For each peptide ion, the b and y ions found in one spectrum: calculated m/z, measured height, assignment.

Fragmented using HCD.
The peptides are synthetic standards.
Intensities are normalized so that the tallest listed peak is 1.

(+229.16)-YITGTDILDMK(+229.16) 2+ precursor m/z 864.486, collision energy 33
376.2757:0.280 <y1>
393.2336:0.610 <b1>
506.3176:0.350 <b2>
507.3162:1.000 <y2>
607.3653:0.180 <b3>
622.3431:0.220 <y3>
735.4272:0.170 <y4>
765.4344:0.060 <b5>
848.5113:0.240 <y5>
880.4614:0.430 <b6>
993.5454:0.170 <b7>
1121.6074:0.080 <y8>
1221.6565:0.430 <b9>
1222.6550:0.520 <y9>
1335.7391:0.080 <y10>

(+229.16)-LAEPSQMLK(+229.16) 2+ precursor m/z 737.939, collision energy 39
343.2543:1.000 <b1>
376.2757:0.780 <y1>
414.2914:0.800 <b2>
466.7755:0.020 <y6^2+>
489.3598:0.320 <y2>
543.3340:0.840 <b3>
620.4003:0.190 <y3>
640.3867:0.040 <b4>
727.4188:0.070 <b5>
748.4589:0.070 <y4>
835.4909:0.070 <y5>
855.4774:0.120 <b6>
932.5436:0.390 <y6>
986.5178:0.070 <b7>
1061.5863:0.050 <y7>
1099.6019:0.030 <b8>
1132.6234:0.080 <y8>

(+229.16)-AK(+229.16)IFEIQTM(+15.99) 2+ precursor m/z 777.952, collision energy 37
166.0532:0.130 <y1>
267.1009:0.140 <y2>
301.2073:0.030 <b1>
459.8125:0.160 <b4^2+>
524.3338:1.000 <b5^2+>
580.8758:0.390 <b6^2+>
644.9051:0.410 <b7^2+>
658.4652:0.140 <b2>
695.4290:0.060 <b8^2+>
771.5493:0.100 <b3>
918.6177:0.100 <b4>
1047.6603:0.330 <b5>
1160.7444:0.090 <b6>
1288.8030:0.040 <b7>

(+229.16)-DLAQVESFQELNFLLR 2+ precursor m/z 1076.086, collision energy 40
175.1190:0.330 <y1>
288.2030:0.050 <y2>
345.1971:1.000 <b1>
401.2871:0.050 <y3>
458.2812:0.420 <b2>
529.3184:0.400 <b3>
548.3555:0.060 <y4>
657.3769:0.460 <b4>
662.3984:0.040 <y5>
756.4453:0.140 <b5>
775.4825:0.120 <y6>
885.4879:0.120 <b6>
904.5251:0.020 <y7>
972.5200:0.070 <b7>
1032.5836:0.030 <y8>
1119.5884:0.030 <b8>
1179.6521:0.020 <y9>
1247.6470:0.020 <b9>
1266.6841:0.070 <y10>
1376.6896:0.010 <b10>
1395.7267:0.040 <y11>
1494.7952:0.020 <y12>

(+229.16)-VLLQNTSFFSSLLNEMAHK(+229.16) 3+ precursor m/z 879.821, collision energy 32
257.1710:0.421 <y2^2+>
292.6895:0.105 <y3^2+>
329.2386:0.316 <b1>
358.2097:0.211 <y4^2+>
376.2757:1.000 <y1>
422.7310:0.105 <y5^2+>
442.3227:0.263 <b2>
479.7525:0.263 <y6^2+>
513.3347:0.895 <y2>
536.2946:0.211 <y7^2+>
555.4067:0.263 <b3>
584.3718:0.684 <y3>
592.8366:0.158 <y8^2+>
636.3526:0.211 <y9^2+>
683.4653:0.368 <b4>
715.4122:0.631 <y4>
753.4028:0.105 <y11^2+>
797.5082:0.211 <b5>
844.4548:0.368 <y5>
898.5559:0.263 <b6>
958.4977:1.000 <y6>
985.5880:0.474 <b7>
1071.5818:0.684 <y7>
1098.5697:0.105 <y17^2+>
1132.6564:0.579 <b8>
1155.1117:0.105 <y18^2+>
1184.6659:0.158 <y8>
1271.6979:0.158 <y9>
1279.7247:0.158 <b9>
1358.7300:0.211 <y10>
1366.7568:0.105 <b10>
1453.7888:0.158 <b11>
1566.8729:0.105 <b12>
1679.9570:0.105 <b13>

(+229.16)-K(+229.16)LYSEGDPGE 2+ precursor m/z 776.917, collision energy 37
148.0604:0.020 <y1>
205.0819:0.090 <y2>
302.1347:0.540 <y3>
417.1616:0.020 <y4>
540.3287:0.150 <b5^2+>
568.8394:0.110 <b6^2+>
587.4281:0.260 <b1>
626.3529:1.000 <b7^2+>
674.8793:0.020 <b8^2+>
700.5121:0.100 <b2>
703.3900:0.020 <b9^2+>
863.5755:0.070 <b3>
950.6075:0.040 <b4>
1079.6501:0.040 <b5>
1136.6716:0.030 <b6>
1251.6985:0.140 <b7>

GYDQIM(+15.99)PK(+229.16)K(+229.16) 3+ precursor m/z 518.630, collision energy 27
221.0921:0.080 <b2>
336.1190:0.100 <b3>
367.2704:0.020 <y2^2+>
376.2757:0.040 <y1>
415.7968:1.000 <y3^2+>
464.1776:0.090 <b4>
489.3145:0.910 <y4^2+>
545.8566:0.490 <y5^2+>
577.2617:0.050 <b5>
609.8859:0.130 <y6^2+>
667.3994:0.380 <y7^2+>
724.2971:0.050 <b6>

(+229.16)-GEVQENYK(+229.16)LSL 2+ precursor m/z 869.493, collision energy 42
219.1339:0.010 <y2>
287.1917:0.240 <b1>
416.2343:1.000 <b2>
515.3027:0.400 <b3>
643.3613:0.400 <b4>
689.4759:0.160 <y4>
703.8876:0.280 <b8^2+>
760.4297:0.060 <b9^2+>
772.4039:0.330 <b5>
803.9457:0.030 <b10^2+>
852.5392:0.080 <y5>
886.4468:0.360 <b6>
966.5822:0.070 <y6>
1049.5101:0.170 <b7>
1095.6248:0.050 <y7>
1223.6833:0.050 <y8>
1322.7517:0.020 <y9>

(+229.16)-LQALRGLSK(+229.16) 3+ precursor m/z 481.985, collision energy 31
232.1575:0.050 <y2^2+>
288.6996:0.030 <y3^2+>
343.2543:0.190 <b1>
376.2757:0.290 <y1>
395.2608:0.040 <y5^2+>
406.2712:0.740 <b5^2+>
434.7820:0.080 <b6^2+>
451.8029:0.050 <y6^2+>
463.3078:1.000 <y2>
471.3128:0.310 <b2>
487.3214:0.100 <y7^2+>
491.3240:0.040 <b7^2+>
534.8400:0.110 <b8^2+>
542.3500:0.730 <b3>
551.3507:0.460 <y8^2+>
576.3918:0.180 <y3>
633.4133:0.980 <y4>
655.4340:0.270 <b4>

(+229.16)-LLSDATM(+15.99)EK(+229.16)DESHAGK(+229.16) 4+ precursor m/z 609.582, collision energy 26
321.2003:0.428 <y4^2+>
364.7163:0.714 <y5^2+>
429.2375:0.428 <y6^2+>
433.2972:1.000 <y2>
504.3343:1.000 <y3>
644.6644:1.000 <b13^3+>
658.3973:0.428 <b4>
668.3434:0.857 <b14^3+>
729.4344:0.143 <b5>
789.9261:0.428 <b10^2+>
854.4474:0.714 <b11^2+>
897.9634:0.428 <b12^2+>

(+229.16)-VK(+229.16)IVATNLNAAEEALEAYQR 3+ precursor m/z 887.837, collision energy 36
175.1190:0.130 <y1>
303.1775:0.040 <y2>
329.2386:0.060 <b1>
343.7519:0.100 <b2^2+>
400.2939:0.210 <b3^2+>
449.8281:0.360 <b4^2+>
466.2408:0.070 <y3>
485.3467:0.300 <b5^2+>
535.8705:0.320 <b6^2+>
537.2780:0.250 <y4>
592.8920:1.000 <b7^2+>
649.4340:0.460 <b8^2+>
666.3206:0.170 <y5>
686.4965:0.070 <b2>
706.4555:0.620 <b9^2+>
741.9741:0.350 <b10^2+>
777.4926:0.120 <b11^2+>
779.4046:0.180 <y6>
799.5806:0.090 <b3>
842.0139:0.100 <b12^2+>
850.4418:0.280 <y7>
906.5352:0.070 <b13^2+>
942.0538:0.050 <b14^2+>
969.6861:0.100 <b5>
979.4843:0.270 <y8>
1070.7338:0.060 <b6>
1108.5270:0.320 <y9>
1167.1367:0.020 <y19^2+>
1179.5641:0.380 <y10>
1184.7767:0.130 <b7>
1244.1965:0.030 <b19^2+>
1250.6012:0.240 <y11>
1297.8608:0.040 <b8>
1364.6440:0.260 <y12>
1411.9037:0.030 <b9>
1477.7281:0.050 <y13>
1482.9408:0.010 <b10>
1591.7711:0.040 <y14>
1692.8187:0.020 <y15>
1763.8558:0.030 <y16>
1862.9243:0.010 <y17>

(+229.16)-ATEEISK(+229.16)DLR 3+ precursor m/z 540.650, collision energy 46
175.1190:0.440 <y1>
288.2030:1.000 <y2>
301.2073:0.120 <b1>
402.2550:0.090 <b2>
403.2299:0.010 <y3>
480.8056:0.010 <y6^2+>
531.2976:0.200 <b3>
545.3269:0.010 <y7^2+>
609.3607:0.020 <b7^2+>
609.8482:0.010 <y8^2+>
660.3402:0.290 <b4>
666.8742:0.070 <b8^2+>
773.4243:0.060 <b5>
847.5199:0.020 <y5>
860.4563:0.030 <b6>

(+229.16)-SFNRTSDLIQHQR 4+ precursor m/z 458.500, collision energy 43
175.1190:0.260 <y1>
220.6219:0.030 <y3^2+>
303.1775:0.100 <y2>
317.2022:0.040 <b1>
367.7110:0.030 <b4^2+>
440.2365:0.130 <y3>
461.7508:0.030 <b6^2+>
464.2707:0.040 <b2>
519.2643:1.000 <b7^2+>
568.2950:0.090 <y4>
575.8063:0.040 <b8^2+>
578.3136:0.020 <b3>
681.3791:0.010 <y5>
1037.5214:0.020 <b7>